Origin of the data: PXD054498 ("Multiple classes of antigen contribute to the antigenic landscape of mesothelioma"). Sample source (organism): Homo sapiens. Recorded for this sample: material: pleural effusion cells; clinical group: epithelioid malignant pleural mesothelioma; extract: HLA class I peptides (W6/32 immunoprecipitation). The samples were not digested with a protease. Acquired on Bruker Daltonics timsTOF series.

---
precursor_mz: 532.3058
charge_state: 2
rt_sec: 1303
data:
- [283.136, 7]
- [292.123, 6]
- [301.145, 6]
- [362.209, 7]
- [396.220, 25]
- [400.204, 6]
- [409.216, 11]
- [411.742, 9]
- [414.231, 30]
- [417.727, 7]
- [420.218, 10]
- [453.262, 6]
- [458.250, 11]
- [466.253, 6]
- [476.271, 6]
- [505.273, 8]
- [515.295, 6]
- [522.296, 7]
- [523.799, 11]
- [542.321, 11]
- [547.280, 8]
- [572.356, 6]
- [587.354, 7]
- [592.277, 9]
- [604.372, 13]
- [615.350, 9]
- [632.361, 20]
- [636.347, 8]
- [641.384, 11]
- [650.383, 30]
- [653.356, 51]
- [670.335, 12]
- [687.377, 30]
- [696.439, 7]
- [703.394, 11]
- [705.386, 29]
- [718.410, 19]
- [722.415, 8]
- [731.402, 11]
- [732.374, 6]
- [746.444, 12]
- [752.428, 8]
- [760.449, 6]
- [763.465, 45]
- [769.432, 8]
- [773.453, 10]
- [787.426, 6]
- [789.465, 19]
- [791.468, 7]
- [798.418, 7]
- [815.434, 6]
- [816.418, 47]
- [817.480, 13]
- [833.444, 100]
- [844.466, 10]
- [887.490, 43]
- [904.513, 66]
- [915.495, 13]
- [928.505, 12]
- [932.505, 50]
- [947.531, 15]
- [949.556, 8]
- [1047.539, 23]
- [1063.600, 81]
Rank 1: DGKLKYQVL (prob. 99%)
Calculated mass: 1062.6073 Da | Mass error: -9.7 ppm | Share of listed intensity explained: 57% | Cleavages seen: 6 of 8 | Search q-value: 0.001 | Protein: Prostaglandin G/H synthase 1 (PTGS1, P23219) | Position in protein: 248-256 | Taxon: Homo sapiens
What each peak is:
mz,ion
522.296,y4
650.383,y5
763.465,y6
301.145,b3
414.231,b4
542.321,b5
705.386,b6
833.444,b7
932.505,b8
746.444,y6-NH3
283.136,b3-H2O
396.220,b4-H2O
687.377,b6-H2O
815.434,b7-H2O
816.418,b7-NH3
915.495,b8-NH3
458.250,b8-NH3++
904.513,a8
523.799,prec-NH3++
1063.600,prec
292.123,internal YQ
420.218,internal KYQ